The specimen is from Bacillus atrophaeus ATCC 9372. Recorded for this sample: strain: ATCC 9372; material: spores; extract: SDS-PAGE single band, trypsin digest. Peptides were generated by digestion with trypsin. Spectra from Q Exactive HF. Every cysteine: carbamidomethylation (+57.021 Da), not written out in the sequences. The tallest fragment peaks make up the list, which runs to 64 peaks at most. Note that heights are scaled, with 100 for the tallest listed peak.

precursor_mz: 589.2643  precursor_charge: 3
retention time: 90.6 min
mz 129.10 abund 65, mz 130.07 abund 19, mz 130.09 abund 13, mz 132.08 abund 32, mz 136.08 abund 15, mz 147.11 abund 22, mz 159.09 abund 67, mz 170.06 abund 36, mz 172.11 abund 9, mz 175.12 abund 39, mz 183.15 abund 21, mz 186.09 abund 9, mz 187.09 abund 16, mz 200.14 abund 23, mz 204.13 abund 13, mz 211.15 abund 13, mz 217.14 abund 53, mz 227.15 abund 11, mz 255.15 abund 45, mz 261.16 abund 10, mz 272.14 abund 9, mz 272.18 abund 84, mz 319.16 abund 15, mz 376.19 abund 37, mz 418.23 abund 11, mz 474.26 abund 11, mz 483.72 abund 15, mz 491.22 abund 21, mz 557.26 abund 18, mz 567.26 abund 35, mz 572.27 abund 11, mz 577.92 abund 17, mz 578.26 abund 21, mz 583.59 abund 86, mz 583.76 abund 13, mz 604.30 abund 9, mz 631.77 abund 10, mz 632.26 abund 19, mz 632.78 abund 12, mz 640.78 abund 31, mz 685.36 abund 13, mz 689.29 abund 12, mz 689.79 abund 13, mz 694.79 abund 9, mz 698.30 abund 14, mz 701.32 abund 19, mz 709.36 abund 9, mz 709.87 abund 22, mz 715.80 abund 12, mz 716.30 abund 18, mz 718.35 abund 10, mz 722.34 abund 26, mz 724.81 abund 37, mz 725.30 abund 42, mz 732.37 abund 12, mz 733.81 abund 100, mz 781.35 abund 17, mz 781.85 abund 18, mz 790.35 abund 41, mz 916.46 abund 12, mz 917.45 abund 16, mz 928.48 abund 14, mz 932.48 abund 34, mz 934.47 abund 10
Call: WIADNAEPLNIDSNR with a calcium ion in place of two protons (+37.947 Da) (unlocalised)
Match confidence: probable, 90%
Also possible: none
Protein match: Carboxylesterase (BATR1942_06670, A0ABN3ZDQ0); Observed mass: 1764.771 Da
Peak annotations:
y1	175.12
y3	376.19
y4	491.22
y5	604.30
y6	718.35
y8	928.48
y10^2+	583.76
y11^2+	640.78
y12^2+	698.30
y13^2+	733.81
y14^2+	790.35
y6-NH3	701.32
y11-H2O^2+	631.77
y11-NH3^2+	632.26
y12-H2O^2+	689.29
y13-H2O^2+	724.81
y13-NH3^2+	725.30
y14-H2O^2+	781.35
y14-NH3^2+	781.85
a2	272.18
p-NH3^3+	583.59
internal PL-CO	183.15
internal NA	186.09
internal PL	211.15
imm W	159.09
y12-H2O^2+ isotope	689.79